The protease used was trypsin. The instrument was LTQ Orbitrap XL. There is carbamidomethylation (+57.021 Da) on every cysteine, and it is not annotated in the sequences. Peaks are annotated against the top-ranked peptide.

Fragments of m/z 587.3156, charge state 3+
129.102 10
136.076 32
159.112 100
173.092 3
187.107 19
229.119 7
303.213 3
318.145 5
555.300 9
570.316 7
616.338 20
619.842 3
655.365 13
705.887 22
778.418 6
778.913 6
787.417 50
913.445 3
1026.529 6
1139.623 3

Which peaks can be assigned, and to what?
129.10: y1-18
136.08: immonium Y
159.11: a2
173.09: internal TA
187.11: b2
229.12: internal ID
303.21: y2
555.30: y4
570.32: y9^2
619.84: y10^2
655.37: y11^2
705.89: y12^2
778.42: y13-18^2
778.91: y13-18^2 isotope
787.42: y13^2
913.45: y7
1026.53: y8
1139.62: y9

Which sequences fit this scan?
  SVYTAVLIDKDHDRK (confidence 0.99)